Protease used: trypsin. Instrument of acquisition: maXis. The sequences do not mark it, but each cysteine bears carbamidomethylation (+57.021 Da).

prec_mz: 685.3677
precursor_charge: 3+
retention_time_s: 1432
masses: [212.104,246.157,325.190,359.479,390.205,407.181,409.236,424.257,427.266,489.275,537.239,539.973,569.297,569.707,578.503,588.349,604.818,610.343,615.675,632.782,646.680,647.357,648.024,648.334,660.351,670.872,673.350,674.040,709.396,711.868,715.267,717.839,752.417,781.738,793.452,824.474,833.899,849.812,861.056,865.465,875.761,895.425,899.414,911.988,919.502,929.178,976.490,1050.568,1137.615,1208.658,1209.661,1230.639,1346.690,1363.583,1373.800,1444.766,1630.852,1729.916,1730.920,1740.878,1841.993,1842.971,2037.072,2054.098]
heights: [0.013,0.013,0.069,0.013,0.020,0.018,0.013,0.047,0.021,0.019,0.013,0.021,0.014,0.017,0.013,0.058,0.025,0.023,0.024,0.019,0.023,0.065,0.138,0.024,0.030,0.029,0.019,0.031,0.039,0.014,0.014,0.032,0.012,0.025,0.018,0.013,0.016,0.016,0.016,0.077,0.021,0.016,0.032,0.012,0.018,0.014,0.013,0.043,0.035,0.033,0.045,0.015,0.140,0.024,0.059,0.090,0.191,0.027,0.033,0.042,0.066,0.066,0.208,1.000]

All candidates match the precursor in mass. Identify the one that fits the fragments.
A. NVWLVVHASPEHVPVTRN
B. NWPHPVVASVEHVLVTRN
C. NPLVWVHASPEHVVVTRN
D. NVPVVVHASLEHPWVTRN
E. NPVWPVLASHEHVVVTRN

Choose C, NPLVWVHASPEHVVVTRN. Matching b and y ions: 3 for A, 2 for B, 21 for C, 2 for D and 7 for E.

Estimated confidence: 99%
Ion assignments: [(390.205, "y3+"), (489.275, "y4+"), (588.349, "y5+"), (824.474, "y7+"), (1050.568, "y9+"), (1137.615, "y10+"), (569.297, "y10++"), (1208.658, "y11+"), (604.818, "y11++"), (673.350, "y12++"), (1444.766, "y13+"), (1630.852, "y14+"), (1729.916, "y15+"), (865.465, "y15++"), (1842.971, "y16+"), (647.357, "y17+++"), (212.104, "b2+"), (325.190, "b3+"), (424.257, "b4+"), (610.343, "b5+"), (709.396, "b6+"), (1230.639, "b11+"), (2054.098, "prec+"), (1209.661, "y11+ 13C"), (1730.920, "y15+ 13C")]